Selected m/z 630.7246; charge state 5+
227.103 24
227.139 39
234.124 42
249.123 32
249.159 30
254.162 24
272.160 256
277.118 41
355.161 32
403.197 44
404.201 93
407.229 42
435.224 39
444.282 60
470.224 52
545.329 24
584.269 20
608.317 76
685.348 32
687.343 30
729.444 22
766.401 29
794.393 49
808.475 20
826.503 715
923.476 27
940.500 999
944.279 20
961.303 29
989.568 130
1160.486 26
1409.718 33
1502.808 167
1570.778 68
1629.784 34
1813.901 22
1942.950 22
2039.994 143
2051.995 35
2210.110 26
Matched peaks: y5 687.34, y7 +PR 940.50, y12 1409.72, b20 2210.11, y7-NH3 923.48, internal PEQ 355.16, internal PTGVD 470.22, internal PRPEQ 608.32, internal PRPEQW 794.39
Likeliest peptide: [+57.0215]-IPEQSVLLLHAC[+57.0215]AHNPTGVDPRPEQWK (confidence 0.15); IPEQSVLLLHAC[+57.0215]AH[+57.0215]NPTGVDPRPEQWK (confidence 0.05); IPEQSVLLLH[+57.0215]AC[+57.0215]AHNPTGVDPRPEQWK (confidence 0.05)
Measured neutral mass: 3148.587 Da

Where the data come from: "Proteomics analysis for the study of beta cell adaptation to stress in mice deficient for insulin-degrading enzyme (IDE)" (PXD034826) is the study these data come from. Species sampled: Mus musculus. The sample: strain: NOD; material: pancreatic islets. Proteins were cut into peptides with trypsin. Note that the instrument was timsTOF. Charge deconvolution was applied to those fragments whose charge was readable.